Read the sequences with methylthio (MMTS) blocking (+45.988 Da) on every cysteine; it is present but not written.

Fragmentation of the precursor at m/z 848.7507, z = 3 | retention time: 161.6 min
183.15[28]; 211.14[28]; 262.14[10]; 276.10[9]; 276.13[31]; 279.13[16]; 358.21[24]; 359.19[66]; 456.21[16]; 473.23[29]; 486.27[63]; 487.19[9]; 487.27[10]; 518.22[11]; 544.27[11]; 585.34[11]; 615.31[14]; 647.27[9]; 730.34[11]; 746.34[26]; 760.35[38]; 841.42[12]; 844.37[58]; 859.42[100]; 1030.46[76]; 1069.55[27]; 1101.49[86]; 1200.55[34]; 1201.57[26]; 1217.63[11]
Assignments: 262.14: y(2)+, 359.19: y(3)+, 473.23: y(4)+, 544.27: y(5)+, 615.31: y(6)+, 730.34: y(7)+, 844.37: y(8)+, 1030.46: y(9)+, 1101.49: y(10)+, 1200.55: y(11)+, 518.22: b(5)+, 647.27: b(6)+, 760.35: b(7)+, 859.42: b(8)+, 1069.55: b(10)+, 456.21: y(4)-NH3+, 841.42: b(8)-H2O+, 183.15: internal-PL-CO, 211.14: internal-PL, 276.13: internal-FQ, 358.21: internal-PLF, 486.27: internal-PLFQ
What it could be: {"IGM(ox)AEEIVPLFQVAWNDAANPDK": 0.99}
Elemental formula: C114H174N28O36S
Calculated mass: 2543.2366 Da
Precursor mass error: -2.5 ppm
Intensity explained: 87%
Bonds covered: 15 of 22
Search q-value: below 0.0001
Organism: Saccharomyces cerevisiae

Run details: Taxonomy: Saccharomyces cerevisiae. Recorded for this sample: material: whole cell lysate, affinity pulldown eluate; medium: YPD; time: mid-exponential phase. Proteins were digested with trypsin. Spectra were acquired on Q Exactive.